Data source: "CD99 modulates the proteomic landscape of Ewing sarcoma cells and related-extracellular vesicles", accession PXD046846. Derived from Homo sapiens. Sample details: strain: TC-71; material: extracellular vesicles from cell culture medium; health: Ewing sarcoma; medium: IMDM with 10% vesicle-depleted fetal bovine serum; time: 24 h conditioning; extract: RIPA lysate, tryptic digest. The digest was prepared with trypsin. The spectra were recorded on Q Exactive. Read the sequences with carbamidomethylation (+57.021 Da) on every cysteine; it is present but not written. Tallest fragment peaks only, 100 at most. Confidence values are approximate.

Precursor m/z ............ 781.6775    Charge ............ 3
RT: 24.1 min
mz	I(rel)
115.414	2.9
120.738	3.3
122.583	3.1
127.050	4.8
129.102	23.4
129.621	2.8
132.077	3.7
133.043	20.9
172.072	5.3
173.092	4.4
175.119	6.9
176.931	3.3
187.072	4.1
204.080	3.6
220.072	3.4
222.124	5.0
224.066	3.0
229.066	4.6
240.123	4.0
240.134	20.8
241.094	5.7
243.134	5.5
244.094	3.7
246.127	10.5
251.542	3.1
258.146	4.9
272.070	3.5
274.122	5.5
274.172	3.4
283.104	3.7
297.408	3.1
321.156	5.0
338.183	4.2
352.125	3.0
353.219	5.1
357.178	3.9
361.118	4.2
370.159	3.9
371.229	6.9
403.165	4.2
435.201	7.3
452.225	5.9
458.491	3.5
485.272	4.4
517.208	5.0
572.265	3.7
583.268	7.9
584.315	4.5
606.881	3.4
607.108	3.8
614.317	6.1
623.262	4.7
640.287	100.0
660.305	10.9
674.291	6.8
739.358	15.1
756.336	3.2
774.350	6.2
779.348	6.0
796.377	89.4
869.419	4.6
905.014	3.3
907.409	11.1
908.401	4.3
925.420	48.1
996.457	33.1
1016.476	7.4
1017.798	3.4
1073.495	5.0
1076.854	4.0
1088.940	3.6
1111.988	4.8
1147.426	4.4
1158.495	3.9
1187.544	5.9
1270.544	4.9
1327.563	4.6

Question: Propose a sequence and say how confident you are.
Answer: EKLNECLEGNCAEGVGMNYR (99%)

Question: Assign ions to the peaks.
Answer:
175.119 y1
338.183 y2
452.225 y3
583.268 y4
640.287 y5
739.358 y6
796.377 y7
925.420 y8
996.457 y9
1270.544 y11
1327.563 y12
258.146 b2
371.229 b3
485.272 b4
614.317 b5
774.350 b6
1016.476 b8
1073.495 b9
1187.544 b10
674.291 b11^2
321.156 y2-NH3
435.201 y3-NH3
623.262 y5-NH3
779.348 y7-NH3
907.409 y8-H2O
908.401 y8-NH3
240.134 b2-H2O
353.219 b3-H2O
756.336 b6-H2O
869.419 b7-H2O
172.072 internal GN
187.072 internal EG
243.134 internal LE
244.094 internal NE
246.127 internal CL-CO
274.122 internal CL
357.178 internal LNE
361.118 internal CAE
403.165 internal ECL
517.208 internal LNEC
133.043 C(cam) immonium

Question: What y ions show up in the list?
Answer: y1, y2, y3, y4, y5, y6, y7, y8, y9, y11 and y12.